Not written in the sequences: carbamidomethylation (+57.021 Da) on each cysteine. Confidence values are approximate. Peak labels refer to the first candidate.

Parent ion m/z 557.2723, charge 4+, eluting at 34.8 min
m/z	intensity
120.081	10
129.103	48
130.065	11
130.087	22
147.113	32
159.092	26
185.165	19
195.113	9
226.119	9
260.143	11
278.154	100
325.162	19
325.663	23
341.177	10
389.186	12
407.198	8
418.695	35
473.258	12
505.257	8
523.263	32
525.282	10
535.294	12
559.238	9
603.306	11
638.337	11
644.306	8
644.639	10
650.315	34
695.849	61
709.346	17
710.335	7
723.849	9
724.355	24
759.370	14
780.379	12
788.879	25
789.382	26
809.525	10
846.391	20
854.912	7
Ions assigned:
  147.11 y1
  278.15 y2
  407.20 y3
  535.29 y4
  650.32 y5
  325.66 y5²⁺
  418.70 y7²⁺
  723.85 y12²⁺
  759.37 y13²⁺
  325.16 b3
  523.26 b5
  709.35 b6
  780.38 b7
  525.28 b9²⁺
  638.34 b11²⁺
  695.85 b12²⁺
  724.36 b13²⁺
  788.88 b14²⁺
  846.39 b15²⁺
  129.10 y1-H2O
  130.09 y1-NH3
  260.14 y2-H2O
  389.19 y3-H2O
  505.26 b5-H2O
  159.09 Imm-W
  789.38 b14²⁺ M+1
Candidates, best first:
- [Gln->pyro-Glu]-QGRPTWALRPEDGEDKEMK (99%)
Mods: cyclisation to pyroglutamate on the N-terminus; Chemical formula: C95H148N28O32S; Precursor mass error: +3.0 ppm; Bond coverage: 13 of 18; Protein: Mitotic interactor and substrate of PLK1 (MISP, Q8IVT2); Protein positions: 104-122; Organism: Homo sapiens

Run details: Species of origin: Homo sapiens. Dissociation method: HCD.